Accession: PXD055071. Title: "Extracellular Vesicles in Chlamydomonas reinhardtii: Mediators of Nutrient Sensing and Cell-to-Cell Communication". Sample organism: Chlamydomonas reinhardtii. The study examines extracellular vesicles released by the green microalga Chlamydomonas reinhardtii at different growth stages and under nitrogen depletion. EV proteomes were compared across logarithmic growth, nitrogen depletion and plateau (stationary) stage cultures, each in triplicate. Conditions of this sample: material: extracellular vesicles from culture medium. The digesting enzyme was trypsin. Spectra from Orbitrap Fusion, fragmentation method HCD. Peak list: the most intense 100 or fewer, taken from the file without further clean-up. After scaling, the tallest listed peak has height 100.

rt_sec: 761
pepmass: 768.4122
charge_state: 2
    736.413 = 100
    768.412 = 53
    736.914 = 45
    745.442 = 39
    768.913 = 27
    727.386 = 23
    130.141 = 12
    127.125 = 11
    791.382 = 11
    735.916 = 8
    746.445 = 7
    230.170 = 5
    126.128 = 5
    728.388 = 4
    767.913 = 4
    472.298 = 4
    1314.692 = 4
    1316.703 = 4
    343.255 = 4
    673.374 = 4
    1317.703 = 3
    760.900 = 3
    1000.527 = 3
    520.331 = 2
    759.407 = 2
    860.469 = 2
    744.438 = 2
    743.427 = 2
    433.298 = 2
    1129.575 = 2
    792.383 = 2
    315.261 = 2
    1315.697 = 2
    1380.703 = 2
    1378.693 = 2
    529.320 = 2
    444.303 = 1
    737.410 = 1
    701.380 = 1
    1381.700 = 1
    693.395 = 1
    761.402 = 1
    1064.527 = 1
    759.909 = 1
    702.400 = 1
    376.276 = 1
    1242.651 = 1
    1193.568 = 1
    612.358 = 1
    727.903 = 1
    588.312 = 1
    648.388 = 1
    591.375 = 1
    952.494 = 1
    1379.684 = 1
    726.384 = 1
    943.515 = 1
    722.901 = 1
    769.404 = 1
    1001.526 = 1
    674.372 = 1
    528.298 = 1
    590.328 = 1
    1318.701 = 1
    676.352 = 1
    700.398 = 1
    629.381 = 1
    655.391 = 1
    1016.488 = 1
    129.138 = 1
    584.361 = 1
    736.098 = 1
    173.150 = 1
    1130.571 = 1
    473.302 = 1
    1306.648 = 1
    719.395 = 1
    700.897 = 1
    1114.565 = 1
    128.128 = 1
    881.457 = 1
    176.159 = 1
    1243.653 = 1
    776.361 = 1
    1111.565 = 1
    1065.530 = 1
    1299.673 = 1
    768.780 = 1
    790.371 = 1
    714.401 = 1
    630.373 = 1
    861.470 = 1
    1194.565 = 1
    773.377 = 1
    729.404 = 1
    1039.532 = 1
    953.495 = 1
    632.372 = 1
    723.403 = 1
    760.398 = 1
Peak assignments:
126.128 reporter
127.125 reporter
128.128 reporter
129.138 reporter
130.141 reporter
230.170 tag ion
315.261 a1
343.255 b1
376.276 y1
433.298 y2
444.303 a2
472.298 b2
473.302 b2 iso1
520.331 y3
529.320 b3
612.358 b4-CH4SO
630.373 y5-H2O
648.388 y5
676.352 b4
727.386 b5-CH4SO
728.388 b5-CH4SO iso1
736.413 precursor-CH4SO++
736.914 precursor-CH4SO++ iso1
737.410 precursor-CH4SO++ iso2
745.442 y6
746.445 y6 iso1
759.407 precursor-H2O++
759.909 precursor-H2O++ iso1
768.412 precursor++
768.913 precursor++ iso1
773.377 b5-H2O
791.382 b5
792.383 b5 iso1
860.469 y7
861.470 y7 iso1
881.457 b7-CH4SO
952.494 b8-CH4SO
953.495 b8-CH4SO iso1
1000.527 y9-CH4SO
1001.526 y9-CH4SO iso1
1016.488 b8
1039.532 b9-CH4SO
1064.527 y9
1065.530 y9 iso1
1129.575 y10-CH4SO
1130.571 y10-CH4SO iso1
1193.568 y10
1194.565 y10 iso1
What it could be:
- (tmt)-LEGM(ox)DPGASGK(tmt) (confidence 0.99)
Calculated monoisotopic mass: 1534.8067 Da; Explained intensity: 85%; Bond coverage: 9 of 10; Measured neutral mass: 1534.810 Da; Stretches of unproven order: G7-A8